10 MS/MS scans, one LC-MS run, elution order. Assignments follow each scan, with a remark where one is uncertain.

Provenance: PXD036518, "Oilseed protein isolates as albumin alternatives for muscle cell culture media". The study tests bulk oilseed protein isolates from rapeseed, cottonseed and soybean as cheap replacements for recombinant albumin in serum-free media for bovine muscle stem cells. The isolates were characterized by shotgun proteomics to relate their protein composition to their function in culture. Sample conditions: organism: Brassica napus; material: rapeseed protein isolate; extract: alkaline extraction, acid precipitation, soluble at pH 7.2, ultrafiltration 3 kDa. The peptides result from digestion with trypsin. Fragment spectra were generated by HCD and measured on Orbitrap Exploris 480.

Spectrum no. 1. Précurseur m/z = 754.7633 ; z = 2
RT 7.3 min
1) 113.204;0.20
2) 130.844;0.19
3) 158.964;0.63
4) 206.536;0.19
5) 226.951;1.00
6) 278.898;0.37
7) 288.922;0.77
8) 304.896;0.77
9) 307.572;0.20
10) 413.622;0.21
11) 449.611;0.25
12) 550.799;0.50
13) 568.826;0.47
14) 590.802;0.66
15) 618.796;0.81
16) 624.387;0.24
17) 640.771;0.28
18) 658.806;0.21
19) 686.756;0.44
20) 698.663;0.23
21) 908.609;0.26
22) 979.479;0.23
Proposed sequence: unassigned

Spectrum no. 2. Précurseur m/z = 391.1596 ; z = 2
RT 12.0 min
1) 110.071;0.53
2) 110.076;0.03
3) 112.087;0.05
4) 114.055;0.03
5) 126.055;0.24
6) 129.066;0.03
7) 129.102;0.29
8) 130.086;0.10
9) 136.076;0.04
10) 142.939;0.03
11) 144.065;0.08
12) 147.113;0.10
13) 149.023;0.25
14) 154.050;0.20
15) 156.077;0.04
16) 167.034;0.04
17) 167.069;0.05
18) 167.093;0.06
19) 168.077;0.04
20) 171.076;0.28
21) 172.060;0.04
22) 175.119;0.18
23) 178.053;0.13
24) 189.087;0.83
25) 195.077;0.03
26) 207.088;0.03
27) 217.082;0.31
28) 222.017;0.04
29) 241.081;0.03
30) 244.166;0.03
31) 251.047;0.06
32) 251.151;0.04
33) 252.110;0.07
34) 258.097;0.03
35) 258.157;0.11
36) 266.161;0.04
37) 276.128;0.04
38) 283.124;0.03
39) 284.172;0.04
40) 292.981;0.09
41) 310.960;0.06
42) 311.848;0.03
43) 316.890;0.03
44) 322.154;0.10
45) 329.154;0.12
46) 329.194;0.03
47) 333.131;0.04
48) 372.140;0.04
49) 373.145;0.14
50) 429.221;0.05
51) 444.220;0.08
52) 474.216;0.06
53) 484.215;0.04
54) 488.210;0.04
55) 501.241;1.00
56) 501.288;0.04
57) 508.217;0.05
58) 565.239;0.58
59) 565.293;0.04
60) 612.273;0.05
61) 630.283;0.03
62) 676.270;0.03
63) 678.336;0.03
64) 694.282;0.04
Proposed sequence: SEGGEM(ox)R (likely)
Peaks accounted for:
1) 110.071;0.53 none
2) 110.076;0.03 none
3) 112.087;0.05 immonium R-NH3
4) 114.055;0.03 none
5) 126.055;0.24 none
6) 129.066;0.03 none
7) 129.102;0.29 none
8) 130.086;0.10 none
9) 136.076;0.04 none
10) 142.939;0.03 none
11) 144.065;0.08 none
12) 147.113;0.10 none
13) 149.023;0.25 none
14) 154.050;0.20 none
15) 156.077;0.04 none
16) 167.034;0.04 none
17) 167.069;0.05 none
18) 167.093;0.06 none
19) 168.077;0.04 none
20) 171.076;0.28 none
21) 172.060;0.04 none
22) 175.119;0.18 y1
23) 178.053;0.13 none
24) 189.087;0.83 a2
25) 195.077;0.03 none
26) 207.088;0.03 none
27) 217.082;0.31 b2
28) 222.017;0.04 none
29) 241.081;0.03 none
30) 244.166;0.03 none
31) 251.047;0.06 none
32) 251.151;0.04 none
33) 252.110;0.07 none
34) 258.097;0.03 none
35) 258.157;0.11 y2-CH4SO
36) 266.161;0.04 none
37) 276.128;0.04 none
38) 283.124;0.03 y5(2+)
39) 284.172;0.04 none
40) 292.981;0.09 none
41) 310.960;0.06 none
42) 311.848;0.03 none
43) 316.890;0.03 none
44) 322.154;0.10 y2
45) 329.154;0.12 none
46) 329.194;0.03 none
47) 333.131;0.04 none
48) 372.140;0.04 none
49) 373.145;0.14 none
50) 429.221;0.05 none
51) 444.220;0.08 y4-CH4SO
52) 474.216;0.06 none
53) 484.215;0.04 none
54) 488.210;0.04 none
55) 501.241;1.00 y5-CH4SO
56) 501.288;0.04 none
57) 508.217;0.05 y4
58) 565.239;0.58 y5
59) 565.293;0.04 none
60) 612.273;0.05 none
61) 630.283;0.03 y6-CH4SO
62) 676.270;0.03 y6-H2O
63) 678.336;0.03 none
64) 694.282;0.04 y6

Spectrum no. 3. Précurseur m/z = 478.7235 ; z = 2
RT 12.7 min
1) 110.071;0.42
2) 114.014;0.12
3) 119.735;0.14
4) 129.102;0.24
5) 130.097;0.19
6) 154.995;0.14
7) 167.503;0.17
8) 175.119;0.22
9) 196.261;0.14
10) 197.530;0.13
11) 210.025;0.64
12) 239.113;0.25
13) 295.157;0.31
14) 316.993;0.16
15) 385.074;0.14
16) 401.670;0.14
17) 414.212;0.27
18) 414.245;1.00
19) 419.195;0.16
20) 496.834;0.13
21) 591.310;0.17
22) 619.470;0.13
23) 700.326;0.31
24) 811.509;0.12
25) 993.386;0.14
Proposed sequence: unassigned

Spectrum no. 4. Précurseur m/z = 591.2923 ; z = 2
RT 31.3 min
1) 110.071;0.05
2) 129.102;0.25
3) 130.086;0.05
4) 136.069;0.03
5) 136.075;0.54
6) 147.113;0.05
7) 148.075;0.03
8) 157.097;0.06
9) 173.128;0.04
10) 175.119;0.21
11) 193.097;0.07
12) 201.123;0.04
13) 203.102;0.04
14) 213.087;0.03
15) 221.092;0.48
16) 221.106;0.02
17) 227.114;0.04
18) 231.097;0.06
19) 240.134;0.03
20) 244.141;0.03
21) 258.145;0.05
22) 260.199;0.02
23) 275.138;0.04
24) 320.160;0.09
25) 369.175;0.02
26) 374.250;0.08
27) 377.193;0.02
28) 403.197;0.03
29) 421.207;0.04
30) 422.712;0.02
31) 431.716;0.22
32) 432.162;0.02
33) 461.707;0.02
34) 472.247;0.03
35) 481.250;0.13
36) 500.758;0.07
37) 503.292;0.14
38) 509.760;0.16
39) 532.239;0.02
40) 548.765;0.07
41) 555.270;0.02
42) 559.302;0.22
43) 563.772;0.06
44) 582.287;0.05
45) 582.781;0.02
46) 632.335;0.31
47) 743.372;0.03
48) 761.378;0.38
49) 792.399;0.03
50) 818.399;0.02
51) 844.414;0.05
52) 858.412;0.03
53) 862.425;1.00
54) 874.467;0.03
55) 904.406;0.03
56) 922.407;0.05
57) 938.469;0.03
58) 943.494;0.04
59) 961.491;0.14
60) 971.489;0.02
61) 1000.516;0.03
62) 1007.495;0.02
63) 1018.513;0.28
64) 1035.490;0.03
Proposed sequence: YGVTEM(ox)RGPR (likely)
Peaks accounted for:
1) 110.071;0.05 none
2) 129.102;0.25 int GV-CO
3) 130.086;0.05 none
4) 136.069;0.03 none
5) 136.075;0.54 immonium Y
6) 147.113;0.05 none
7) 148.075;0.03 none
8) 157.097;0.06 int GV
9) 173.128;0.04 int VT-CO
10) 175.119;0.21 y1
11) 193.097;0.07 a2
12) 201.123;0.04 int VT
13) 203.102;0.04 int TE-CO
14) 213.087;0.03 int TE-H2O
15) 221.092;0.48 b2
16) 221.106;0.02 none
17) 227.114;0.04 none
18) 231.097;0.06 int TE
19) 240.134;0.03 int GVT-H2O
20) 244.141;0.03 none
21) 258.145;0.05 int GVT
22) 260.199;0.02 none
23) 275.138;0.04 none
24) 320.160;0.09 b3
25) 369.175;0.02 none
26) 374.250;0.08 none
27) 377.193;0.02 none
28) 403.197;0.03 b4-H2O
29) 421.207;0.04 b4
30) 422.712;0.02 y7-H2O(2+)
31) 431.716;0.22 y7(2+)
32) 432.162;0.02 none
33) 461.707;0.02 none
34) 472.247;0.03 y8-H2O(2+)
35) 481.250;0.13 y8(2+)
36) 500.758;0.07 y9-H2O(2+)
37) 503.292;0.14 none
38) 509.760;0.16 y9(2+)
39) 532.239;0.02 b5-H2O
40) 548.765;0.07 none
41) 555.270;0.02 none
42) 559.302;0.22 none
43) 563.772;0.06 none
44) 582.287;0.05 precursor-H2O(2+)
45) 582.781;0.02 precursor-NH3(2+)
46) 632.335;0.31 y5
47) 743.372;0.03 y6-H2O
48) 761.378;0.38 y6
49) 792.399;0.03 none
50) 818.399;0.02 none
51) 844.414;0.05 y7-H2O
52) 858.412;0.03 none
53) 862.425;1.00 y7
54) 874.467;0.03 none
55) 904.406;0.03 none
56) 922.407;0.05 none
57) 938.469;0.03 none
58) 943.494;0.04 y8-H2O
59) 961.491;0.14 y8
60) 971.489;0.02 none
61) 1000.516;0.03 y9-H2O
62) 1007.495;0.02 none
63) 1018.513;0.28 y9
64) 1035.490;0.03 none

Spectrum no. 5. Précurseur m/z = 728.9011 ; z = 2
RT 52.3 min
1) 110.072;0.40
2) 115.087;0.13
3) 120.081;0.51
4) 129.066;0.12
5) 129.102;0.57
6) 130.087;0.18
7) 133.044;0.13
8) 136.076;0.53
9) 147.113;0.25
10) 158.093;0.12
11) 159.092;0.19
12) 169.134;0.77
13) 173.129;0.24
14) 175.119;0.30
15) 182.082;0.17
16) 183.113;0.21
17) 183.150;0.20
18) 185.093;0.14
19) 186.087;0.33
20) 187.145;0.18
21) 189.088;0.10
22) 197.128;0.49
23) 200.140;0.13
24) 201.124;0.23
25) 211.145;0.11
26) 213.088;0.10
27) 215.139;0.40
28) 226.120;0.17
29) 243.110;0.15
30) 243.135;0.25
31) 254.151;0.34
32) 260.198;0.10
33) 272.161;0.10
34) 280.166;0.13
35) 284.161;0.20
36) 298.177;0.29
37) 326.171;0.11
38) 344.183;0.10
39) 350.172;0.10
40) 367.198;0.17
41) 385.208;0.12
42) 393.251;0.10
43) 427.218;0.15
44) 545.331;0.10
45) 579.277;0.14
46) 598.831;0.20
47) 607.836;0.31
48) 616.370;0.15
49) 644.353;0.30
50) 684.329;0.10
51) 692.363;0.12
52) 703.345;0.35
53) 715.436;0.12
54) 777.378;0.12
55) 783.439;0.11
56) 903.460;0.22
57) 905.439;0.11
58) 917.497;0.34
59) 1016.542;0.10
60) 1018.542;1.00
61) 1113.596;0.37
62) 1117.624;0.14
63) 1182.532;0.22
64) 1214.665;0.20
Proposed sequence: ELPVTSDVAGEVLK (confident)
Peaks accounted for:
1) 110.072;0.40 none
2) 115.087;0.13 none
3) 120.081;0.51 none
4) 129.066;0.12 none
5) 129.102;0.57 y1-H2O
6) 130.087;0.18 y1-NH3
7) 133.044;0.13 none
8) 136.076;0.53 none
9) 147.113;0.25 y1
10) 158.093;0.12 none
11) 159.092;0.19 none
12) 169.134;0.77 none
13) 173.129;0.24 none
14) 175.119;0.30 none
15) 182.082;0.17 none
16) 183.113;0.21 none
17) 183.150;0.20 none
18) 185.093;0.14 none
19) 186.087;0.33 none
20) 187.145;0.18 none
21) 189.088;0.10 none
22) 197.128;0.49 none
23) 200.140;0.13 none
24) 201.124;0.23 none
25) 211.145;0.11 none
26) 213.088;0.10 none
27) 215.139;0.40 a2
28) 226.120;0.17 none
29) 243.110;0.15 none
30) 243.135;0.25 b2
31) 254.151;0.34 none
32) 260.198;0.10 y2
33) 272.161;0.10 none
34) 280.166;0.13 int PVT-H2O
35) 284.161;0.20 none
36) 298.177;0.29 int PVT
37) 326.171;0.11 none
38) 344.183;0.10 none
39) 350.172;0.10 none
40) 367.198;0.17 none
41) 385.208;0.12 int PVTS
42) 393.251;0.10 none
43) 427.218;0.15 none
44) 545.331;0.10 y5
45) 579.277;0.14 none
46) 598.831;0.20 y12-H2O(2+)
47) 607.836;0.31 y12(2+)
48) 616.370;0.15 y6
49) 644.353;0.30 none
50) 684.329;0.10 none
51) 692.363;0.12 none
52) 703.345;0.35 none
53) 715.436;0.12 y7
54) 777.378;0.12 none
55) 783.439;0.11 none
56) 903.460;0.22 none
57) 905.439;0.11 none
58) 917.497;0.34 y9
59) 1016.542;0.10 none
60) 1018.542;1.00 y10
61) 1113.596;0.37 none
62) 1117.624;0.14 y11
63) 1182.532;0.22 none
64) 1214.665;0.20 y12

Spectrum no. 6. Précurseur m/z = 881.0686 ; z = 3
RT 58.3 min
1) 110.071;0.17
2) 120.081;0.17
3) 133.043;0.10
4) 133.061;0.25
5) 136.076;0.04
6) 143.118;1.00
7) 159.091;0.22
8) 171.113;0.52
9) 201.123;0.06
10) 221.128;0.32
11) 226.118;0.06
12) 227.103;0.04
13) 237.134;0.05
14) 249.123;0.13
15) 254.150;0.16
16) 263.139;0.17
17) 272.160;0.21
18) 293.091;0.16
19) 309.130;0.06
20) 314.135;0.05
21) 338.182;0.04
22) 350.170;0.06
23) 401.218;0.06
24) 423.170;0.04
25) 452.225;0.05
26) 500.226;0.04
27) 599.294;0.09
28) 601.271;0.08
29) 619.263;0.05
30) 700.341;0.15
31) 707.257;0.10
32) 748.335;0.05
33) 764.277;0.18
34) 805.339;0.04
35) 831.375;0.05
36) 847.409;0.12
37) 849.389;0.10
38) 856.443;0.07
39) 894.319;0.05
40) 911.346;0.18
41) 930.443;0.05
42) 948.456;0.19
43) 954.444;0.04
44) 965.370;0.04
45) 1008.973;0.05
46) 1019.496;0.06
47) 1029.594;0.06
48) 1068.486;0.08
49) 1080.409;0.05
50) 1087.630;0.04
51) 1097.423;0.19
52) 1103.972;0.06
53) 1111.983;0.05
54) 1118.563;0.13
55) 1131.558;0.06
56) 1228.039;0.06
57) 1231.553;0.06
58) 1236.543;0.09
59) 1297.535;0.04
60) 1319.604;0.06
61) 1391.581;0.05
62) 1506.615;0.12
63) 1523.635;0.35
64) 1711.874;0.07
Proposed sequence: unassigned

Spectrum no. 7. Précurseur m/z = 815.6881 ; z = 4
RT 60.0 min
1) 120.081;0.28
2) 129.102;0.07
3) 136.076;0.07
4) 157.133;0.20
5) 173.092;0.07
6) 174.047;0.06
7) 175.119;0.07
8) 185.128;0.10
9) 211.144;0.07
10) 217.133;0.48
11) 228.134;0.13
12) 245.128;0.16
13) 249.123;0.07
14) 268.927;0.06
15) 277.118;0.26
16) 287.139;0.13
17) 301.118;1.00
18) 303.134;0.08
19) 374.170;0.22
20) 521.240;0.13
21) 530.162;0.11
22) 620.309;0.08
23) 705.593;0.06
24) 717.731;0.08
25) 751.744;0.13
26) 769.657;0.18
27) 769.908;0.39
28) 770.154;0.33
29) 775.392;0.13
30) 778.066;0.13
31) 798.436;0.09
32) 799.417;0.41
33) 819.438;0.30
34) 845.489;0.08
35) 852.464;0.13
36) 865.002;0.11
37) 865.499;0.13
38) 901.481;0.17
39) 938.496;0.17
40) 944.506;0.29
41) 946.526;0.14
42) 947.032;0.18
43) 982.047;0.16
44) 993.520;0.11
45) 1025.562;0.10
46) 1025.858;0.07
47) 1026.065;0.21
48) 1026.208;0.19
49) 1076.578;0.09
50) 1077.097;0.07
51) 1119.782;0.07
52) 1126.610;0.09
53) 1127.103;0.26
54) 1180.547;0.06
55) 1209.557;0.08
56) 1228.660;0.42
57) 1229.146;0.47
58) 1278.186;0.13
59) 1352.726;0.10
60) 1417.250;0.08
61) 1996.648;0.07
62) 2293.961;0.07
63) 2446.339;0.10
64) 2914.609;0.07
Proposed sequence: IAPFEFVGFTTSAYKNRPQFLVGSNSLLR (confident)
Peaks accounted for:
1) 120.081;0.28 immonium F
2) 129.102;0.07 none
3) 136.076;0.07 immonium Y
4) 157.133;0.20 a2
5) 173.092;0.07 none
6) 174.047;0.06 none
7) 175.119;0.07 y1
8) 185.128;0.10 b2
9) 211.144;0.07 none
10) 217.133;0.48 none
11) 228.134;0.13 none
12) 245.128;0.16 none
13) 249.123;0.07 none
14) 268.927;0.06 none
15) 277.118;0.26 none
16) 287.139;0.13 none
17) 301.118;1.00 none
18) 303.134;0.08 none
19) 374.170;0.22 int PFE
20) 521.240;0.13 int PFEF
21) 530.162;0.11 none
22) 620.309;0.08 int PFEFV
23) 705.593;0.06 none
24) 717.731;0.08 y19(3+)
25) 751.744;0.13 none
26) 769.657;0.18 y27(4+)
27) 769.908;0.39 y27(4+) M+1
28) 770.154;0.33 y27(4+) M+2
29) 775.392;0.13 none
30) 778.066;0.13 none
31) 798.436;0.09 none
32) 799.417;0.41 none
33) 819.438;0.30 y22(3+)
34) 845.489;0.08 y8
35) 852.464;0.13 y23(3+)
36) 865.002;0.11 y15(2+)
37) 865.499;0.13 y15(2+) M+1
38) 901.481;0.17 y24(3+)
39) 938.496;0.17 none
40) 944.506;0.29 y25(3+)
41) 946.526;0.14 y16(2+)
42) 947.032;0.18 y16(2+) M+1
43) 982.047;0.16 y17(2+)
44) 993.520;0.11 y26(3+)
45) 1025.562;0.10 y18(2+)
46) 1025.858;0.07 y27(3+)
47) 1026.065;0.21 y18(2+) M+1
48) 1026.208;0.19 none
49) 1076.578;0.09 none
50) 1077.097;0.07 none
51) 1119.782;0.07 none
52) 1126.610;0.09 y20(2+)
53) 1127.103;0.26 none
54) 1180.547;0.06 none
55) 1209.557;0.08 none
56) 1228.660;0.42 y22(2+)
57) 1229.146;0.47 none
58) 1278.186;0.13 y23(2+)
59) 1352.726;0.10 none
60) 1417.250;0.08 none
61) 1996.648;0.07 none
62) 2293.961;0.07 none
63) 2446.339;0.10 none
64) 2914.609;0.07 none

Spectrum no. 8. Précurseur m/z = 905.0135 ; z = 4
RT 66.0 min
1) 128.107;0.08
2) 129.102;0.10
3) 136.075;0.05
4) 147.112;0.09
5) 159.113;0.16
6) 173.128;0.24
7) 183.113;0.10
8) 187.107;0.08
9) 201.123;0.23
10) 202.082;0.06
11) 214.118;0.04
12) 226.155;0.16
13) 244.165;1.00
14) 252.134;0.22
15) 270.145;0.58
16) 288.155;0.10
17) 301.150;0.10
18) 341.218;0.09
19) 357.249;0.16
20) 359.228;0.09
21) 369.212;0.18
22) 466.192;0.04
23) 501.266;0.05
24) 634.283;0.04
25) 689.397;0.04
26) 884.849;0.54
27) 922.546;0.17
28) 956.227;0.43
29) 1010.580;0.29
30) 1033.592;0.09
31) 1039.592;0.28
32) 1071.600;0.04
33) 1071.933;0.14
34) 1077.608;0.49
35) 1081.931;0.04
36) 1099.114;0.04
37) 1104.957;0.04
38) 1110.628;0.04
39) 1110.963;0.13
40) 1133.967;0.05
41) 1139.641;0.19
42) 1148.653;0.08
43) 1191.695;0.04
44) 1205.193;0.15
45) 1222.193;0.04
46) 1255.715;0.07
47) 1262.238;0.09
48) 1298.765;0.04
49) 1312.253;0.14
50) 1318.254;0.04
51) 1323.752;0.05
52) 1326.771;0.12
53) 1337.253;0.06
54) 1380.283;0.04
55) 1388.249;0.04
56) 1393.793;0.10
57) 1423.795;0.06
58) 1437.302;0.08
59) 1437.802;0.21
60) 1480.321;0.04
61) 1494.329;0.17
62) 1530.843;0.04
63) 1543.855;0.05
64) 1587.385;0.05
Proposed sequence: VTSVNSYTLPILQYIRLSATRGILQGNAMVLPK (probable)
Peaks accounted for:
1) 128.107;0.08 none
2) 129.102;0.10 y1-H2O
3) 136.075;0.05 immonium Y
4) 147.112;0.09 y1
5) 159.113;0.16 int SV-CO
6) 173.128;0.24 a2
7) 183.113;0.10 b2-H2O
8) 187.107;0.08 int SV
9) 201.123;0.23 b2
10) 202.082;0.06 int NS
11) 214.118;0.04 int VN
12) 226.155;0.16 y2-H2O
13) 244.165;1.00 y2
14) 252.134;0.22 none
15) 270.145;0.58 b3-H2O
16) 288.155;0.10 b3
17) 301.150;0.10 int SVN
18) 341.218;0.09 none
19) 357.249;0.16 y3
20) 359.228;0.09 none
21) 369.212;0.18 b4-H2O
22) 466.192;0.04 int NSYT
23) 501.266;0.05 b5
24) 634.283;0.04 none
25) 689.397;0.04 none
26) 884.849;0.54 y24(3+)
27) 922.546;0.17 y25(3+)
28) 956.227;0.43 y26(3+)
29) 1010.580;0.29 y27(3+)
30) 1033.592;0.09 none
31) 1039.592;0.28 y28(3+)
32) 1071.600;0.04 none
33) 1071.933;0.14 none
34) 1077.608;0.49 y29(3+)
35) 1081.931;0.04 none
36) 1099.114;0.04 none
37) 1104.957;0.04 none
38) 1110.628;0.04 y30(3+)
39) 1110.963;0.13 y30(3+) M+1
40) 1133.967;0.05 none
41) 1139.641;0.19 y31(3+)
42) 1148.653;0.08 none
43) 1191.695;0.04 none
44) 1205.193;0.15 none
45) 1222.193;0.04 none
46) 1255.715;0.07 none
47) 1262.238;0.09 none
48) 1298.765;0.04 none
49) 1312.253;0.14 none
50) 1318.254;0.04 y24-NH3(2+)
51) 1323.752;0.05 none
52) 1326.771;0.12 y24(2+)
53) 1337.253;0.06 none
54) 1380.283;0.04 none
55) 1388.249;0.04 none
56) 1393.793;0.10 none
57) 1423.795;0.06 none
58) 1437.302;0.08 none
59) 1437.802;0.21 none
60) 1480.321;0.04 b27(2+)
61) 1494.329;0.17 none
62) 1530.843;0.04 none
63) 1543.855;0.05 none
64) 1587.385;0.05 none

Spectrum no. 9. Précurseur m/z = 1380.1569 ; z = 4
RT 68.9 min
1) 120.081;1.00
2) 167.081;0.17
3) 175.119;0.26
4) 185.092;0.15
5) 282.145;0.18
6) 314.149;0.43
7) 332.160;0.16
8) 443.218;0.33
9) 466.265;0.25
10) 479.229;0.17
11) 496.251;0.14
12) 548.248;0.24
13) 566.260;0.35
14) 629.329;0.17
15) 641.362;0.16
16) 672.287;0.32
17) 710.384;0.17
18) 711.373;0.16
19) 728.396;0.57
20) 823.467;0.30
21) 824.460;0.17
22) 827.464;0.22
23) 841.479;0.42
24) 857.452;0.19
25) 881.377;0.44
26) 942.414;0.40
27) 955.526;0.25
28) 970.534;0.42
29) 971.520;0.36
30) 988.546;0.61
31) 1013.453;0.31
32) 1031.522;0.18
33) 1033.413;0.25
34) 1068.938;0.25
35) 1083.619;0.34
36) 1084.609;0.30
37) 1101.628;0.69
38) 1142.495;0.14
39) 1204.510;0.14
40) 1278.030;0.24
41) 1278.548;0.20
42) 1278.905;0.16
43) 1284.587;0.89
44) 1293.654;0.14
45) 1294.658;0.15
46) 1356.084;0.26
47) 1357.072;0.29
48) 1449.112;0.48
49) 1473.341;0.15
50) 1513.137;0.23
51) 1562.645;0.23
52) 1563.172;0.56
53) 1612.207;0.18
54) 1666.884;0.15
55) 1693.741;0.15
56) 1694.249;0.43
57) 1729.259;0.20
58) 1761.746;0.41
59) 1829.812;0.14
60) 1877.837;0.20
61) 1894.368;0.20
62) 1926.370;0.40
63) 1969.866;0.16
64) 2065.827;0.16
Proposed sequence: no reliable match

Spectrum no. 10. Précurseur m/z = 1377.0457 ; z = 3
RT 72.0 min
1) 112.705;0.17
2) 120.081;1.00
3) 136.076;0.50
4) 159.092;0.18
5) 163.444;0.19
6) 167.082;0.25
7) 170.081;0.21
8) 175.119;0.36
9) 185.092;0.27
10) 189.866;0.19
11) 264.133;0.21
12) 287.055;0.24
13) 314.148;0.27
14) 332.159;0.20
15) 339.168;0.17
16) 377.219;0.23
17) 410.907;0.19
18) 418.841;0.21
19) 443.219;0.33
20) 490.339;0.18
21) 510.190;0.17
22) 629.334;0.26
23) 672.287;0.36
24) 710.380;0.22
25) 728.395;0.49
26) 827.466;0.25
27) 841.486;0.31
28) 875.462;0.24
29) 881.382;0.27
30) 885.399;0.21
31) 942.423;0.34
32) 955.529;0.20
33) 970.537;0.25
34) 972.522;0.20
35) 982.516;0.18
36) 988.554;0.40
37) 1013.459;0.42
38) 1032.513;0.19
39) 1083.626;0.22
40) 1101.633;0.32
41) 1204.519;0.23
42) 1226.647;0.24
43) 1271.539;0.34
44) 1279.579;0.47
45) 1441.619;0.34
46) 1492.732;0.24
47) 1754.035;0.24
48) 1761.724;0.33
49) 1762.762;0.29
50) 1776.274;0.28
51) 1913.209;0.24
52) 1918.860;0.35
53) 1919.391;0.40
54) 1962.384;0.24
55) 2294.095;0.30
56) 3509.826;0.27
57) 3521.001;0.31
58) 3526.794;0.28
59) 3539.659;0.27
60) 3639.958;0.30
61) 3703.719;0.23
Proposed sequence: none found